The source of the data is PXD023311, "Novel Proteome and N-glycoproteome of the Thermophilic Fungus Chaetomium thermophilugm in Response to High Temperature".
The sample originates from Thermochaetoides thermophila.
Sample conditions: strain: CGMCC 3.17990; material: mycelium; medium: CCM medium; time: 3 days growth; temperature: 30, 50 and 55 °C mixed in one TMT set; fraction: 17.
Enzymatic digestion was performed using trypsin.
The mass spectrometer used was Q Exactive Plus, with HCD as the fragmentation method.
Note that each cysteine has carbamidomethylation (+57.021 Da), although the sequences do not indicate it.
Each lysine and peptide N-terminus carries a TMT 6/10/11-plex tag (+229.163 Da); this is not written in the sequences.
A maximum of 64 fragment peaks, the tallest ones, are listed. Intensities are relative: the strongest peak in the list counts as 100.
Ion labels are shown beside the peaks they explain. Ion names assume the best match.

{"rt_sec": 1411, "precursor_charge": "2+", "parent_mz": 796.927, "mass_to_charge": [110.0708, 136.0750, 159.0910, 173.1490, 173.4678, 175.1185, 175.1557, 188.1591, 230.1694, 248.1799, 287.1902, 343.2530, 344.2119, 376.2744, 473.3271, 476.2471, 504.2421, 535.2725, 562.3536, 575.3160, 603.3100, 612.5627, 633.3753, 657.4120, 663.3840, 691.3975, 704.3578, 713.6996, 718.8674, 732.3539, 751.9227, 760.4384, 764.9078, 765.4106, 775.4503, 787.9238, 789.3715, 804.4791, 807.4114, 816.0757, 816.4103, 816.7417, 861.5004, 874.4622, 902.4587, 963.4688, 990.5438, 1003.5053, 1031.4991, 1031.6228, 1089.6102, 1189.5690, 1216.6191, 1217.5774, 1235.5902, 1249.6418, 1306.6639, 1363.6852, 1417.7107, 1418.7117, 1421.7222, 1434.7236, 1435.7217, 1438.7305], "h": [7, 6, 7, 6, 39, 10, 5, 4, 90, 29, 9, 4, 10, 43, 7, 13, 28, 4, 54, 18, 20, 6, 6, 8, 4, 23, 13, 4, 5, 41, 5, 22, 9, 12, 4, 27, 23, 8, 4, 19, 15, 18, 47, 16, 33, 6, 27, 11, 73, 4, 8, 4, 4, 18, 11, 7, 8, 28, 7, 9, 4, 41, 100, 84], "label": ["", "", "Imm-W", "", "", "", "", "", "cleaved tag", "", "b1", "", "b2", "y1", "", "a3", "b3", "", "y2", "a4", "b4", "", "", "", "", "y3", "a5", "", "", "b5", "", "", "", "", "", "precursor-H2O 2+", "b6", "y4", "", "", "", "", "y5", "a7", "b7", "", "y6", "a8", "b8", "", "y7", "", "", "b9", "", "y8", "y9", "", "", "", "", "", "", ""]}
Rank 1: GGCVEGLEWK [near certain, 99%]
Monoisotopic mass: 1591.8434 Da
Intensity explained: 54%
Bond coverage: 9 of 9
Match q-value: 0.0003
Source protein: CENP-V/GFA domain-containing protein (CTHT_0049730, G0SBC4)
Organism: Chaetomium thermophilum
Neutral mass: 1591.839 Da
Stretches of unproven order: none